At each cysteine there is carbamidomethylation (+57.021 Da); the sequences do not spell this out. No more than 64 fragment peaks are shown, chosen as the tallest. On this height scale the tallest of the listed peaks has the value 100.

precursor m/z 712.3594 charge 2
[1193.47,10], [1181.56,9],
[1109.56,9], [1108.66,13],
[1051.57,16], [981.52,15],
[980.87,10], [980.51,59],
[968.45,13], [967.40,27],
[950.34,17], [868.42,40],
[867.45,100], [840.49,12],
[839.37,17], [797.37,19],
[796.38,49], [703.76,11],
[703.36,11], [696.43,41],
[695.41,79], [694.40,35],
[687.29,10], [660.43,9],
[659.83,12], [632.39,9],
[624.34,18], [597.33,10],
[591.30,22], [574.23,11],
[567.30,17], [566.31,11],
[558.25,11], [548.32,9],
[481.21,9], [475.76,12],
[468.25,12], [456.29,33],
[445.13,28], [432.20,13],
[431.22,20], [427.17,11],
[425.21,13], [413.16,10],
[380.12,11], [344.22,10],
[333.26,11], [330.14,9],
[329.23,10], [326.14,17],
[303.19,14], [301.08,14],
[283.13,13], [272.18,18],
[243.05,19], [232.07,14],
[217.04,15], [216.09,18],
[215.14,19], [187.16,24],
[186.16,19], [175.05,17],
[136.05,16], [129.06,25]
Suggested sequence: IETIQEYDEKR (prob. 0.99)
Intensity explained: 21%
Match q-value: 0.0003
Source protein: Peptidase C26 (Nmar_0661, A9A3C8)
Location: 11-21
Protein's organism: Nitrosopumilus maritimus
Neutral mass: 1422.704 Da
Residues the ladder does not order: I1-E2, E6-E9
Fragment matches: 967.40: y7; 591.30: y9^2; 215.14: a2; 243.05: b2; 839.37: y6; 567.30: b5-H2O; 175.05: y1; 326.14: b3-H2O; 950.34: y7-NH3; 136.05: Y immonium; 303.19: y2; 968.45: y7 13C; 840.49: y6 13C; 703.36: prec-H2O^2; 344.22: b3; 1181.56: y9

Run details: Organism of origin: Nitrosopumilus maritimus SCM1. Experimental condition: strain: SCM1; material: whole cells; medium: trace metal clean medium with 1 mM ammonia. Proteins were digested with trypsin. MS used: Orbitrap Fusion. Low-resolution MS/MS; allow 0.5 m/z on fragment masses.